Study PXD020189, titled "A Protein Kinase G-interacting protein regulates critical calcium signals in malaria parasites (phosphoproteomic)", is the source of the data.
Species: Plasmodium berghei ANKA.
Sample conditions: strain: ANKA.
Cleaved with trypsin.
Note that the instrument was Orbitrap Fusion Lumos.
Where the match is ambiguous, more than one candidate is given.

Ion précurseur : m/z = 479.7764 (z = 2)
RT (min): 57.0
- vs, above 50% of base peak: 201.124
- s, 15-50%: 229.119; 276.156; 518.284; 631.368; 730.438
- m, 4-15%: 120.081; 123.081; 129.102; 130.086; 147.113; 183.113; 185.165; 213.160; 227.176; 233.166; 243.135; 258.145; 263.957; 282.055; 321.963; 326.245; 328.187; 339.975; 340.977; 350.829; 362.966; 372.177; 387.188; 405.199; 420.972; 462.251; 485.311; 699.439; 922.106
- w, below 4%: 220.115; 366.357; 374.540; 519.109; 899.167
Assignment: DLVILEEK
Estimated probability: 99%
Elemental formula: C43H75N9O15; Calculated mass: 957.5383 Da; Cleavages seen: 6 of 7; Organism: Plasmodium berghei; Residues the ladder does not order: D1-L2
Ion assignments:
a2: 201.12
b2: 229.12
y4: 518.28
y6: 730.44
y5: 631.37
y2: 276.16
y3: 405.20
y3-H2O: 387.19
internal LV-CO: 185.17
y1-H2O: 129.10
y1: 147.11
y2-H2O: 258.15
internal LV: 213.16
b3: 328.19
internal IL: 227.18
internal LE: 243.14
internal LEE: 372.18
internal LVI: 326.25
y1-NH3: 130.09